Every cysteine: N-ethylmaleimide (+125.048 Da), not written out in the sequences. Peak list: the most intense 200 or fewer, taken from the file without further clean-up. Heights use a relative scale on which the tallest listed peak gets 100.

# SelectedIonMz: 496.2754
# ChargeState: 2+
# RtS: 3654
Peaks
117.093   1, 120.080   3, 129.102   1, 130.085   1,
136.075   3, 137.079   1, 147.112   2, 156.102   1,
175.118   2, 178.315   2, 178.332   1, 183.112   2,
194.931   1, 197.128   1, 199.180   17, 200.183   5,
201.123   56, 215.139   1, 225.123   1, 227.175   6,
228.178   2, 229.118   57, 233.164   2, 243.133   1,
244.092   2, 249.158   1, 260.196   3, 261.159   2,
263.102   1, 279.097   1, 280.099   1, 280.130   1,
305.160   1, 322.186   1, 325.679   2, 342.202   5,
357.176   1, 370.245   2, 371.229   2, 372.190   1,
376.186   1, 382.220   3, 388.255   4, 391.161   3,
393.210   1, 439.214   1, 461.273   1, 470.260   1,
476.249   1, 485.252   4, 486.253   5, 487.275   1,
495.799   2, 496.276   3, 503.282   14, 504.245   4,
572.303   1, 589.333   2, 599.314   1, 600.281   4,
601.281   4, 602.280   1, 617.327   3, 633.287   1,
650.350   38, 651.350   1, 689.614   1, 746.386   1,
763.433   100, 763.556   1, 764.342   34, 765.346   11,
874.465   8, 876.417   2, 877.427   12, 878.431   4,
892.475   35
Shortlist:
- VELFDQLK - 0.99
Mods: none | Formula: C46H74N10O14 | Precursor mass error: -2.4 ppm | Share of listed intensity explained: 73% | Backbone bonds with an ion: 7 of 7 | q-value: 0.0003 | Neutral mass: 990.536 Da | Order not fixed by the main ion series: none
Fragment annotation: imm(F) 120.080, y1-H2O 129.102, y1-NH3 130.085, y1 147.112, a2 201.123, int EL-CO 215.139, int EL-H2O 225.123, b2 229.118, int LF-CO 233.164, int EL 243.133, int DQ 244.092, y2 260.196, int LF 261.159, int FD 263.102, y5++ 325.679, b3 342.202, int DQL 357.176, y3-H2O 370.245, y3-NH3 371.229, int LFD 376.186, y6++ 382.220, y3 388.255, int FDQ 391.161, y4-NH3 486.253, p-H2O++ 487.275, p++ 496.276, y4 503.282, int LFDQ 504.245, y5 650.350, y5 isotope 651.350, y6 763.433, y7-H2O 874.465, y7 892.475

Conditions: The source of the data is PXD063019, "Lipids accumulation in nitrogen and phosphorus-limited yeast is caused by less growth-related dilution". Species listed for the study: Yarrowia lipolytica and Rhodotorula toruloides. Sample details: strain: IFO0880; material: cells; method: label-free data-dependent acquisition, Orbitrap Fusion Lumos. Protease: trypsin. The method of fragmentation was HCD.